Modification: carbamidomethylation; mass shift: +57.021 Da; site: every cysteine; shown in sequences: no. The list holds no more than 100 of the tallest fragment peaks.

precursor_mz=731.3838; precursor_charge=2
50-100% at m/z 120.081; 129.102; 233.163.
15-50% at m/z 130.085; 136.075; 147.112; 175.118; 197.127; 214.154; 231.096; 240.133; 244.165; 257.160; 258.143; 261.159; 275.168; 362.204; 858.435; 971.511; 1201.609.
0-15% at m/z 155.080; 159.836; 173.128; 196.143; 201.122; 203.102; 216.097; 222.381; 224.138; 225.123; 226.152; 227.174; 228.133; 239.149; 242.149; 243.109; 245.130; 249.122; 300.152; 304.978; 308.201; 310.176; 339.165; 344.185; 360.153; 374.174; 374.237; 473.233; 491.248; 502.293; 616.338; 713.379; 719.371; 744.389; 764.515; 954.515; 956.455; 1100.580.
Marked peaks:
147.112 y1 +K
275.168 y2 +Q
374.237 y3 +V
502.293 y4 +Q
616.338 y5 +N
744.389 y6 +Q
858.435 y7 +N
971.511 y8 +L
1201.609 y10 +TE
261.159 b2 +LF
362.204 b3 +T
491.248 b4 +E
129.102 y1-H2O
130.085 y1-NH3
257.160 y2-H2O
258.143 y2-NH3
473.233 b4-H2O
233.163 a2
203.102 int TE-CO
228.133 int LN
231.096 int TE
243.109 int NQ
249.122 int FT
120.081 Imm-F
Rank 1: LFTELNQNQVQK
Match confidence: near certain, 99%
Formula: C64H104N18O21
Calculated mass: 1460.7623 Da
Intensity explained: 64%
Bonds covered: 10 of 11
Source protein: Hexokinase-2 (Hk2, O08528)
Specificity: one end was not made by the enzyme
Order not fixed by the main ion series: L1-F2

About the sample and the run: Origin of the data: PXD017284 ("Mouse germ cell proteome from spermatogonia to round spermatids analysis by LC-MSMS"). Organism: Mus musculus. enzyme=trypsin. Instrument: Q Exactive HF (fragmentation by HCD).